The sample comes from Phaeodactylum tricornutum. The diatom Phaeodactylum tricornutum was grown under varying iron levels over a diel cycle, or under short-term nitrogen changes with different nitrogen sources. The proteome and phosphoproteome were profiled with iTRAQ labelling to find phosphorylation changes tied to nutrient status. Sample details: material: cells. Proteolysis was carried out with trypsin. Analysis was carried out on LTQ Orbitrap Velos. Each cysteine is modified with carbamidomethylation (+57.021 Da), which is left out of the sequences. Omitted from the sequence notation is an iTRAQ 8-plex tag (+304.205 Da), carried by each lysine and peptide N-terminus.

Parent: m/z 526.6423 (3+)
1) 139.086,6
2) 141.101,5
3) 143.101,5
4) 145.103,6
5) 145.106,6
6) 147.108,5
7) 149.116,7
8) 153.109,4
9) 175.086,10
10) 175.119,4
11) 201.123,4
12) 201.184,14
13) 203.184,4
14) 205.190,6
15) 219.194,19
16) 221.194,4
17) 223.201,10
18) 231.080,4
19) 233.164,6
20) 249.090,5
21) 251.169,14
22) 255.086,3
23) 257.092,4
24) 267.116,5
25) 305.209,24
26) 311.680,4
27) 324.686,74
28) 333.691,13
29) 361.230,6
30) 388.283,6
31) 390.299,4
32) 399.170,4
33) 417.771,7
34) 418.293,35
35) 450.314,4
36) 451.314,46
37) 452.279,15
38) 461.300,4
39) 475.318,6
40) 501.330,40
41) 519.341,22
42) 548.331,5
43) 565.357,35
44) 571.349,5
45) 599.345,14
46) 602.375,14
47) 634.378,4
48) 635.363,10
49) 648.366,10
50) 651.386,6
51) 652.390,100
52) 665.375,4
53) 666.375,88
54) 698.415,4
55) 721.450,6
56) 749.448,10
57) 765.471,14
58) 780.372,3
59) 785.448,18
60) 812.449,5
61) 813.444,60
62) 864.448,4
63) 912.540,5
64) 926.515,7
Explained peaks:
int LS: 201.123
int TM(+15.99)-H2O: 231.080
int TM(+15.99): 249.090
whole tag: 305.209
a1+: 390.299
b1+: 418.293
y1+: 451.314
b2-H2O+: 501.330
b2+: 519.341
y2-NH3+: 548.331
y2+: 565.357
b3-CH4SO+: 602.375
y3-H2O+: 634.378
y3-NH3+: 635.363
b3-H2O+: 648.366
y3+: 652.390
b3+: 666.375
b4-CH4SO+: 749.448
y4+: 765.471
a4+: 785.448
b4+: 813.444
y5+: 912.540
Top hit: LTM(+15.99)FLSNK 99%
Mods: oxidation on M3
Elemental formula: C57[13C]14H120N16[15N]2O19S
Intensity explained: 61%
Cleavages seen: 7 of 7
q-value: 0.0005
Protein: Aminoacyl-transfer RNA synthetases class-II family profile domain-containing protein (PTTT1_LOCUS36520, A0A8J9X4R3)
Location: 60-67
Taxon: Phaeodactylum tricornutum
Precursor neutral mass: 1576.905 Da